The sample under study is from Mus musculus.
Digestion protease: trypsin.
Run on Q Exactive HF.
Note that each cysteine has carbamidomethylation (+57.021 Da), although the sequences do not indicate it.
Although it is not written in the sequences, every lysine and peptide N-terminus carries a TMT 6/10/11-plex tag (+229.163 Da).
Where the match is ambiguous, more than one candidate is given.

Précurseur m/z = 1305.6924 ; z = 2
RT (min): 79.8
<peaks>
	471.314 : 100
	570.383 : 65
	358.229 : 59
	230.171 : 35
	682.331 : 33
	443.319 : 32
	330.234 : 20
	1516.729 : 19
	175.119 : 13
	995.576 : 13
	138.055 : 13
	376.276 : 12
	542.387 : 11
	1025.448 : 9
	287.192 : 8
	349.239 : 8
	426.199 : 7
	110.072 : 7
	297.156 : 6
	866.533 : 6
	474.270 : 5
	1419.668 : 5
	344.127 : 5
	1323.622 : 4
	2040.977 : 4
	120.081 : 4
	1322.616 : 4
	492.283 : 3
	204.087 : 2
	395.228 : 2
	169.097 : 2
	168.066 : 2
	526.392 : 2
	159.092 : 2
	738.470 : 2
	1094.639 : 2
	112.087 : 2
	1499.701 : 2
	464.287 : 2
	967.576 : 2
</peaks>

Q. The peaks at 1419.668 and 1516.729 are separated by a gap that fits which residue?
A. The distance between the peaks is 97.061, which fits the residue mass of proline (P), 97.053.

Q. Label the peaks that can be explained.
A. y1 +R = 175.119 | y5 = 682.331 | y8 +PMD = 1025.448 | y11 +PTV = 1322.616 | y12 +P = 1419.668 | y13 +P = 1516.729 | y18 = 2040.977 | b1 +G = 287.192 | b2 +A = 358.229 | b3 +I = 471.314 | b4 +V = 570.383 | b6 +PA = 738.470 | b7 +Q = 866.533 | b8 +E = 995.576 | b9 +V = 1094.639 | y13-NH3 = 1499.701 | a2 = 330.234 | a3 = 443.319 | a4 = 542.387 | a8 = 967.576 | int(PA) = 169.097 | int(PAQ) = 297.156 | int(PMD) = 344.127 | int(PPTV) = 395.228 | int(PAQE) = 426.199 | int(PPPTV) = 492.283 | immonium R-NH3 = 112.087 | immonium W = 159.092 | intact tag = 230.171 | y11 iso1 = 1323.622

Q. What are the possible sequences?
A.
- GAIVPAQEVPPPTVPMDYSWAR	high, 99%

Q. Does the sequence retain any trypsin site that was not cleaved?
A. The peptide contains none.

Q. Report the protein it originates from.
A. ATP-citrate synthase (Acly, Q91V92), residues 798 to 819.

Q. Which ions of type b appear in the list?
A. b1, b2, b3, b4, b6, b7, b8 and b9.